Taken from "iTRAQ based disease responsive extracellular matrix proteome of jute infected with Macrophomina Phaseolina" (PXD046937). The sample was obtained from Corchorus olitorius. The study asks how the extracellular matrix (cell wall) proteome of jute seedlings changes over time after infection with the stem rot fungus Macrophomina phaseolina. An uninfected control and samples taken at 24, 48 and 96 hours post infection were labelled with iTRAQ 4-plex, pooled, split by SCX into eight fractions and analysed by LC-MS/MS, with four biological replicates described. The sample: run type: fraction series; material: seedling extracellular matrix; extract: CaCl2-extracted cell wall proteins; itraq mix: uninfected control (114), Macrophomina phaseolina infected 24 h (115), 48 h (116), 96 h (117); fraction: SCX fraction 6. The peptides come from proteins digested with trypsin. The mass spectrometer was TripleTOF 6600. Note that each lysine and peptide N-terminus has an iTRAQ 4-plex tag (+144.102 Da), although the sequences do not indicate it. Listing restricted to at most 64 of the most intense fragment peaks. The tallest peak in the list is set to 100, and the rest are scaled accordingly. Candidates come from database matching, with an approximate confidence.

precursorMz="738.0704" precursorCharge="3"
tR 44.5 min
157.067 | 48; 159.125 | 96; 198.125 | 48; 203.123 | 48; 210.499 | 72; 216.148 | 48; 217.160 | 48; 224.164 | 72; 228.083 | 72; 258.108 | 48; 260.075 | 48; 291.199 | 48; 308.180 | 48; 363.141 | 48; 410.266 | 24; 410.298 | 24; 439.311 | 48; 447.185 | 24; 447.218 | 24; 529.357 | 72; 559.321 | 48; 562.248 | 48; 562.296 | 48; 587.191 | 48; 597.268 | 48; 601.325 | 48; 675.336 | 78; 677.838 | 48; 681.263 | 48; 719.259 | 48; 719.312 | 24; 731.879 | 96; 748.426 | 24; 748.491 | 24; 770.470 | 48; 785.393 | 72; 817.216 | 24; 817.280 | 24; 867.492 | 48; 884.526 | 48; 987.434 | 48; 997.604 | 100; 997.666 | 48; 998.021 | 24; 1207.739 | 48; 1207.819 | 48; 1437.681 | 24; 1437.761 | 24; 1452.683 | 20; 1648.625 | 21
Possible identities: {"ASSGDLDNTPIINQILQLR": "confident"}
Modifications: only the fixed ones; Calculated monoisotopic mass: 2211.1981 Da; Matched intensity: 26%; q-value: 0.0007; Source protein: oligopeptidase A (COLO4_11684, A0A1R3K3M7); Precursor neutral mass: 2211.189 Da
Fragment matches: 216.148 = b_1, 447.218 = b_4, 529.357 = y_4, 562.248 = b_5, 675.336 = b_6, 770.470 = y_6, 867.492 = y_7-17, 884.526 = y_7, 987.434 = b_9-18, 997.604 = y_8, 1207.739 = y_10